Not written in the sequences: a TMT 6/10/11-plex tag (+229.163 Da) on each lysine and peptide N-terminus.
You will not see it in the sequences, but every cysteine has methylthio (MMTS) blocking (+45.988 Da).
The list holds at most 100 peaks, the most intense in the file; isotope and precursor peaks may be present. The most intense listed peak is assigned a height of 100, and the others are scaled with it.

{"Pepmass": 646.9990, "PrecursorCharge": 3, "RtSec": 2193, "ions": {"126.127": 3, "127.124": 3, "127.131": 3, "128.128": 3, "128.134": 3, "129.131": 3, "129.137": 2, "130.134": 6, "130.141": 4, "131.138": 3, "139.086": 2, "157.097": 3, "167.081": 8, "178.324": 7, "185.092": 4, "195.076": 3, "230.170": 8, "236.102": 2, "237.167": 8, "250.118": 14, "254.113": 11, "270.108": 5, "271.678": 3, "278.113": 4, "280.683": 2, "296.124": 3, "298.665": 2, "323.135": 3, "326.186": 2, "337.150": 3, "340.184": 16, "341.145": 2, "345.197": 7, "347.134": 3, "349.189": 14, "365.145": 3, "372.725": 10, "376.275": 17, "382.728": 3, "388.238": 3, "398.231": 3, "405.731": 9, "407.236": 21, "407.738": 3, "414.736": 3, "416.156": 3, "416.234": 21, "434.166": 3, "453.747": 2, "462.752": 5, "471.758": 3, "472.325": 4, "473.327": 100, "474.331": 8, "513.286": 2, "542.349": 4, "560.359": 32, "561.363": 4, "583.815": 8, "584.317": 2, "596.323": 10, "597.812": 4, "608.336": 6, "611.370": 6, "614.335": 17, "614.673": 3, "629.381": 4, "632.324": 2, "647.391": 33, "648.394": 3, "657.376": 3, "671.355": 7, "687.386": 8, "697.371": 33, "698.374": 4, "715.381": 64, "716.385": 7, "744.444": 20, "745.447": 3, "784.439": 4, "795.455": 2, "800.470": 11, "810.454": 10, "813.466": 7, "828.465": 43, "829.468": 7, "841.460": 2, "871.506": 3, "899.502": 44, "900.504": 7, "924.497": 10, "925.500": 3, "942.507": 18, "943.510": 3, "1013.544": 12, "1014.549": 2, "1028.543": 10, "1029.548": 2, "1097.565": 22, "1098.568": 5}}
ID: DAPTTLAES(ph)PSSPK
Chance of being right: 99%
PTMs: phosphorylation on S9
Formula: C75[13C]8H138N17[15N]2O31P
Calculated mass: 1937.9753 Da
Intensity explained: 75%
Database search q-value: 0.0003
Taxon: Mus musculus
Neutral mass: 1937.975 Da
Order taken from the database: P10-S11
Matched peaks:
376.275: y1
473.327: y2
237.167: y2++
560.359: y3
280.683: y3++
744.444: y5
372.725: y5++
345.197: b1
416.234: b2
513.286: b3
614.335: b4
715.381: b5
828.465: b6
899.502: b7
1028.543: b8
542.349: y3-H2O
271.678: y3-H2O++
629.381: y4-H2O
813.466: y6-H3PO4
407.236: y6-H3PO4++
942.507: y7-H3PO4
471.758: y7-H3PO4++
1013.544: y8-H3PO4
596.323: b4-H2O
697.371: b5-H2O
810.454: b6-H2O
1097.565: b9-H3PO4
388.238: a2
687.386: a5
800.470: a6
871.506: a7
157.097: internal PS-CO
167.081: internal PS-H2O
185.092: internal PS
230.170: cleaved tag
126.127: reporter ion
127.124: reporter ion
127.131: reporter ion
128.128: reporter ion
128.134: reporter ion
129.131: reporter ion
129.137: reporter ion
130.134: reporter ion
130.141: reporter ion
131.138: reporter ion
407.738: y6-H3PO4++ iso1
474.331: y2 iso1
561.363: y3 iso1
698.374: b5-H2O iso1
716.385: b5 iso1
745.447: y5 iso1
829.468: b6 iso1
900.504: b7 iso1
943.510: y7-H3PO4 iso1
1014.549: y8-H3PO4 iso1
1029.548: b8 iso1
1098.568: b9-H3PO4 iso1

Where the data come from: The sample is from Mus musculus. Recorded for this sample: strain: C57BL/6J; material: quadriceps muscle; extract: TiO2 phosphopeptide enrichment (acetyl-lysine flow-through); sex: female; mixed groups: young, aged, aged + Corylin, pooled reference. Proteins were proteolysed with trypsin. The peptides were measured on Orbitrap Fusion Lumos.